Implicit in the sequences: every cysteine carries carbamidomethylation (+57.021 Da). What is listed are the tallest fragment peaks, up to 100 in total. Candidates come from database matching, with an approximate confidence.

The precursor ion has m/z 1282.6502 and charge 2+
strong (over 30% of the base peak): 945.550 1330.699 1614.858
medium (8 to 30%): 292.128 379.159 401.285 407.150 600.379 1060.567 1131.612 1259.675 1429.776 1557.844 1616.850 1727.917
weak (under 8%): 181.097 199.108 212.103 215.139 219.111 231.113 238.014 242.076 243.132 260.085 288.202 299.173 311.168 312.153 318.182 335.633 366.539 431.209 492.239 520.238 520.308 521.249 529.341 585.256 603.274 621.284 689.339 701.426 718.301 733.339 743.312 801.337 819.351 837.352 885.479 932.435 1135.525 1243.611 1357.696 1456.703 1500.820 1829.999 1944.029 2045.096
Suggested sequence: DSGFLTDTLGGAVAQADPFTAQLLR (very high)
Mods: none | Matched intensity: 84% | Bond coverage: 19 of 24 | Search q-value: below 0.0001 | Protein match: Glutathione synthetase (gshB, B5Y5J7) | Protein positions: 141-165
Matched peaks:
288.202  y2 +LR
401.285  y3 +L
529.341  y4 +Q
600.379  y5 +A
701.426  y6 +T
945.550  y8 +PF
1060.567  y9 +D
1131.612  y10 +A
1259.675  y11 +Q
1330.699  y12 +A
1429.776  y13 +V
1500.820  y14 +A
1557.844  y15 +G
1614.858  y16 +G
1727.917  y17 +L
1944.029  y19 +DT
2045.096  y20 +T
260.085  b3 +DSG
407.150  b4 +F
520.238  b5 +L
621.284  b6 +T
837.352  b8 +DT
1135.525  b12
242.076  b3-H2O
603.274  b6-H2O
718.301  b7-H2O
819.351  b8-H2O
932.435  b9-H2O
379.159  a4
215.139  int LT
292.128  int SGF
318.182  int GFL
431.209  int LTDT

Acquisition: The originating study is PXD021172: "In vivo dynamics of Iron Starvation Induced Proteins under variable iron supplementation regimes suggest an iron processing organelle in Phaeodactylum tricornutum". The sample is from Phaeodactylum tricornutum. Proteins were digested with trypsin. Spectrometer: Q Exactive Plus.